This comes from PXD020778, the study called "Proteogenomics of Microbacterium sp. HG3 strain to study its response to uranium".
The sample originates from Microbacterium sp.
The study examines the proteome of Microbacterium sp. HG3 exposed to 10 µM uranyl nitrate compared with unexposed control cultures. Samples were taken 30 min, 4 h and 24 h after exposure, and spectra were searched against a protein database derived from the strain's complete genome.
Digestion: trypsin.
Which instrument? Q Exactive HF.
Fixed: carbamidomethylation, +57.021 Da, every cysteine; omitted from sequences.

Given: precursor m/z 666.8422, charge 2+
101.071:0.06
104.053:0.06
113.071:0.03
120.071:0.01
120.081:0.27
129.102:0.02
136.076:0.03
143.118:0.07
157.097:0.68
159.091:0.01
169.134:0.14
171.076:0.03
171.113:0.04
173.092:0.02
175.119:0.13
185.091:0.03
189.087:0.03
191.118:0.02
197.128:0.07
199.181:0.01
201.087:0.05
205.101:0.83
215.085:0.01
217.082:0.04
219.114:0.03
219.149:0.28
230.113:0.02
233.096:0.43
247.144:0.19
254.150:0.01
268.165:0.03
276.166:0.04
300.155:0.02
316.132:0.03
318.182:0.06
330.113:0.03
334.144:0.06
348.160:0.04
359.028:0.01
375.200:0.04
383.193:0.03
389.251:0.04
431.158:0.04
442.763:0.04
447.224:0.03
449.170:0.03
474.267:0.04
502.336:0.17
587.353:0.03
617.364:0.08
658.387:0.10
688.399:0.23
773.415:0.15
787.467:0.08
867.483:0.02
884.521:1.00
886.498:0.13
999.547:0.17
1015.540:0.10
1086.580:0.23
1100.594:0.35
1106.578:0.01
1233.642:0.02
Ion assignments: immonium M at 104.053, VA-CO internal at 143.118, PV-CO internal at 169.134, VA internal at 171.113, y1 at 175.119, TD-CO internal at 189.087, PV internal at 197.128, a2 at 205.101, b2-H2O at 215.085, TD internal at 217.082, b2 at 233.096, PVA internal at 268.165, y2 at 276.166, ADL internal at 300.155, b3-H2O at 316.132, b3 at 334.144, DPVA internal at 383.193, y3 at 389.251, b4-H2O at 431.158, y8++ at 442.763, b4 at 449.170, y4 at 502.336, y5 at 617.364, y6 at 688.399, y7 at 787.467, y8 at 884.521, y9 at 999.547, y10 at 1100.594
Ranking:
1. TMTDPVADLLTR (confidence 0.99)
PTMs: none
Chemical formula: C56H97N15O20S
Explained intensity: 60%
Bonds covered: 10 of 11
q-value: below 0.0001
Order not shown by the fragments: T1-M2
Probably co-isolated: VFAEIDALVAER/2 at m/z 666.86, with b2 at 247.144, b3 at 318.182, y3 at 375.200, b4 at 447.224, y4 at 474.267, y5 at 587.353, y6 at 658.387, y7 at 773.415, y8 at 886.498, y9 at 1015.540, y10 at 1086.580, y11 at 1233.642